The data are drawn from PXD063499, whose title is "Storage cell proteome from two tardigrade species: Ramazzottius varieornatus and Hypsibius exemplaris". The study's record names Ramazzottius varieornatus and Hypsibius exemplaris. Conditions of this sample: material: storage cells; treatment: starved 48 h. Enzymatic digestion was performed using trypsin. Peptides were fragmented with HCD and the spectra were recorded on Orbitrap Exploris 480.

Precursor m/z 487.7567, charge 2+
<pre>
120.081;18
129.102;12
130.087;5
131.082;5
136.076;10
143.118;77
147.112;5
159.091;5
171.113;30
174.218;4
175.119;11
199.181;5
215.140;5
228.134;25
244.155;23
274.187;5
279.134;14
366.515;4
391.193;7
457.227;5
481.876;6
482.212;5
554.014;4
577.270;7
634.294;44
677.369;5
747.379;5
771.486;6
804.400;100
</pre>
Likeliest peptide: AVGLGWSER
Match confidence: 99%
Cleavages seen: 6 of 8 | Source protein: MICOS complex subunit (RvY_13809-1, A0A1D1VP61) | Location: 18-26 | Residues whose order the peaks leave open: A1-V2, S7-E8
Peaks accounted for: a2 (143.12) | immonium W (159.09) | b2 (171.11) | y1 (175.12) | b3 (228.13) | y3 (391.19) | y4 (577.27) | y5 (634.29) | y6 (747.38) | y7 (804.40)